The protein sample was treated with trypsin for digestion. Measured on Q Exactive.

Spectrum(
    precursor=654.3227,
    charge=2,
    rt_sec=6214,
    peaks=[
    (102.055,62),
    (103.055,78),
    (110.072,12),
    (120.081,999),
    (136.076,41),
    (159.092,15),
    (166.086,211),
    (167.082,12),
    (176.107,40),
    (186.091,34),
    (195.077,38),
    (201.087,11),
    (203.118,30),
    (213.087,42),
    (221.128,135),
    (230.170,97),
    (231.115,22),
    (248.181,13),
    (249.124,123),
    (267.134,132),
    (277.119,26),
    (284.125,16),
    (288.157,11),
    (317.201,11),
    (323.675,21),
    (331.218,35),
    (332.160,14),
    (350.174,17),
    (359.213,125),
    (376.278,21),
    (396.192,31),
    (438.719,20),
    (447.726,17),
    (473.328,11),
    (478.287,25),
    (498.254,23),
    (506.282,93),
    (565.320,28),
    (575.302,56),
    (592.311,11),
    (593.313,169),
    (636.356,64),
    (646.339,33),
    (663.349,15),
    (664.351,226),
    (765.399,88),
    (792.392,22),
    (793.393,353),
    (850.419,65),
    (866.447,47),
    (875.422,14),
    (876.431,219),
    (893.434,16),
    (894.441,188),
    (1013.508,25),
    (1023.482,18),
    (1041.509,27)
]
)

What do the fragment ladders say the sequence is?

The precursor ion (m/z 654.3227, charge 2+) has a neutral mass of 1306.631 Da.

b series | from N-terminus | start H+ (1.007):
b1 359.213: +358.206 = E with the terminal +229.16
b2 506.282: +147.069 = F
b3 593.313: +87.031 = S
b4 664.351: +71.038 = A
b5 793.393: +129.042 = E
b6 894.441: +101.048 = T
b7 1041.509: +147.068 = F
Last b -> MH+ - H2O (whole peptide): 248.12 = a mass that would fit F + T

That gives (+229.16)-EFSAETF[gap 248.12]; these steps do not settle the rest.

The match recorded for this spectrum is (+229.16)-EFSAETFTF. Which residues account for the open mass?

- TF: calculated 248.116, observed 248.12
Calculated mass 1306.628 Da; observed 1306.631 Da.

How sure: 99%
Matched peaks:
mz,ion
166.086,y1+
267.134,y2+
359.213,b1+
506.282,b2+
593.313,b3+
664.351,b4+
793.393,b5+
894.441,b6+
1041.509,b7+
249.124,y2-H2O+
396.192,y3-H2O+
575.302,b3-H2O+
646.339,b4-H2O+
876.431,b6-H2O+
331.218,a1+
478.287,a2+
565.320,a3+
636.356,a4+
765.399,a5+
866.447,a6+
1013.508,a7+
201.087,int. AE
332.160,int. TFT-H2O
350.174,int. TFT
102.055,imm. E
120.081,imm. F
230.170,intact tag